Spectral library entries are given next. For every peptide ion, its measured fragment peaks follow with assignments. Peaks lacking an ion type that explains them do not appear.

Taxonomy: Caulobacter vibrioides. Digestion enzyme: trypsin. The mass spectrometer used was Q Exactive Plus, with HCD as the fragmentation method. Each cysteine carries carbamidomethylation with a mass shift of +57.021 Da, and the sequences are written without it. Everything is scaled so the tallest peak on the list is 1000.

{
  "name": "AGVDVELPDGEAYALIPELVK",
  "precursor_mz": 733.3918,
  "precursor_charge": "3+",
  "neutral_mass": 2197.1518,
  "peaks": [[207.113, 125, "int AY-CO"], [213.087, 96, "int PD"], [215.103, 94, "int VD"], [227.102, 148, "int PE"], [228.135, 39, "b3"], [235.108, 95, "int AY"], [246.182, 35, "y2"], [270.108, 29, "int PDG"], [272.124, 28, "int GVD"], [340.187, 230, "int ELP"], [343.160, 145, "b4"], [344.143, 28, "int DVE"], [359.267, 45, "y3"], [399.152, 182, "int PDGE"], [414.235, 26, "a5"], [439.257, 151, "int VELP"], [442.233, 42, "b5"], [470.188, 107, "int PDGEA"], [571.271, 94, "b6"], [585.361, 1000, "y5"], [684.354, 163, "b7"], [698.445, 278, "y6"], [811.528, 303, "y7"], [882.566, 318, "y8"], [1045.627, 93, "y9"], [1082.500, 41, "b11"], [1116.670, 38, "y10"], [1153.532, 138, "b12"], [1316.594, 36, "b13"]]
}
Match probability: 0.99

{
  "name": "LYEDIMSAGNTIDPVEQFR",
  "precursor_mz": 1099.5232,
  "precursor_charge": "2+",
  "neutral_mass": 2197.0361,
  "peaks": [[175.119, 73, "y1"], [229.118, 49, "int DI"], [245.076, 39, "int ED"], [245.131, 39, "int IM"], [249.159, 193, "a2"], [277.155, 182, "b2"], [293.112, 67, "int YE"], [322.186, 62, "y2"], [358.161, 87, "int EDI"], [360.158, 36, "int DIM"], [406.198, 38, "b3"], [408.140, 173, "int YED"], [450.245, 104, "y3"], [493.229, 45, "a4"], [521.225, 336, "b4"], [579.287, 101, "y4"], [634.315, 74, "b5"], [775.409, 1000, "y6"], [890.441, 231, "y7"], [1003.515, 88, "y8"], [1104.570, 98, "y9"], [1218.612, 79, "y10"], [1275.633, 358, "y11"], [1346.669, 195, "y12"], [1416.680, 45, "y13-NH3"], [1433.703, 365, "y13"], [1547.728, 38, "y14-NH3"], [1564.743, 244, "y14"], [1677.823, 44, "y15"]]
}
Match probability: 0.99

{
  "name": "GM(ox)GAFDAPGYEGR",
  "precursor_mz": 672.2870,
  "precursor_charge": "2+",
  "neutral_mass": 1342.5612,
  "peaks": [[120.081, 267, "immonium F"], [141.066, 75, "b2-CH4SO"], [175.119, 132, "y1"], [205.064, 333, "b2"], [232.140, 294, "y2"], [262.086, 292, "b3"], [305.127, 88, "a4"], [333.122, 131, "b4"], [678.319, 1000, "y6"], [749.357, 715, "y7"], [864.387, 418, "y8"], [1011.447, 343, "y9"], [1139.505, 329, "y11"]]
}
Match probability: 0.99

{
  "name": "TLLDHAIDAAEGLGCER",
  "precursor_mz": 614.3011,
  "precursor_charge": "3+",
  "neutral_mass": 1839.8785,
  "peaks": [[175.119, 172, "y1"], [185.128, 28, "int AI"], [187.071, 35, "int DA"], [187.143, 397, "a2"], [201.087, 55, "int AE"], [215.140, 155, "b2"], [258.109, 30, "int DAA"], [304.161, 49, "y2"], [366.178, 28, "int LDH"], [437.213, 98, "int LDHA"], [440.232, 43, "b8(2+)"], [464.192, 97, "y3"], [466.745, 32, "b9-H2O(2+)"], [521.214, 1000, "y4"], [580.312, 33, "b5"], [634.297, 166, "y5"], [651.343, 192, "b6"], [691.318, 627, "y6"], [764.426, 58, "b7"], [802.342, 92, "y7-H2O"], [820.360, 286, "y7"], [879.454, 207, "b8"], [891.401, 49, "y8"], [950.496, 220, "b9"], [1021.530, 113, "b10"], [1077.456, 33, "y10"], [1207.587, 101, "b12"]]
}
Match probability: 0.99